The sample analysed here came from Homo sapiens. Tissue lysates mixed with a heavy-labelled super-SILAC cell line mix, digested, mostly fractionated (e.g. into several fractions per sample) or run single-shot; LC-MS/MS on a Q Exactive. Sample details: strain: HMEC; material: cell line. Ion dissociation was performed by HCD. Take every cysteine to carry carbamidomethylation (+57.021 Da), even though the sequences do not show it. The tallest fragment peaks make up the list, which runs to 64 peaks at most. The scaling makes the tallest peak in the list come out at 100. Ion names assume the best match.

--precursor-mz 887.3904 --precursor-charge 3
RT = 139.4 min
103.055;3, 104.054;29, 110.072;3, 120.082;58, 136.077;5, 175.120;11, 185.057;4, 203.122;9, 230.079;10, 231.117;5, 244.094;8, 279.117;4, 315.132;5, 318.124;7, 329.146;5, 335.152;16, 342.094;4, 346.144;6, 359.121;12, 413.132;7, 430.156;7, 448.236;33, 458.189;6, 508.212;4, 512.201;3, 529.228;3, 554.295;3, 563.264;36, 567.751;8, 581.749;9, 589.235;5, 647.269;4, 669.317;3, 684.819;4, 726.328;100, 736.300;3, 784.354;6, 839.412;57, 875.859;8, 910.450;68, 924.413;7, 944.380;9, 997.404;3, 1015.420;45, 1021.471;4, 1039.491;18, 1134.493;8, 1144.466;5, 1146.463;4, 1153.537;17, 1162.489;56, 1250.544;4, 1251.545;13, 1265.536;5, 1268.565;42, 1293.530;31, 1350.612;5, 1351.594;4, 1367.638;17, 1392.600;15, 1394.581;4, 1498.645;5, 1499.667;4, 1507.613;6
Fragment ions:
ion	m/z
y1	175.12
y2	335.15
y3	448.24
y4	563.26
y5	726.33
y6	839.41
y7	910.45
y8	1039.49
y9	1153.54
y10	1268.57
y11	1367.64
b7	784.35
b8	944.38
b9	1015.42
b9++	508.21
b10	1162.49
b10++	581.75
b11	1293.53
b11++	647.27
b12	1392.60
b15++	875.86
y2-NH3	318.12
y10-H2O	1250.54
y10-NH3	1251.55
y11-NH3	1350.61
b9-H2O	997.40
a10	1134.49
a11	1265.54
internal-MV-CO	203.12
internal-DN	230.08
internal-MV	231.12
internal-NE	244.09
internal-FM	279.12
internal-NEA	315.13
internal-VDN	329.15
internal-MVD	346.14
internal-DNE	359.12
internal-DNEA	430.16
internal-VDNE	458.19
M immonium	104.05
H immonium	110.07
F immonium	120.08
Y immonium	136.08
Sequences that fit:
1. TTLEHSDCAFMVDNEAIYDICR, probability 99%
PTMs: only the fixed ones; Calculated mass: 2659.1353 Da; Share of listed intensity explained: 90%; Measured neutral mass: 2659.149 Da; Order taken from the database: T1-D7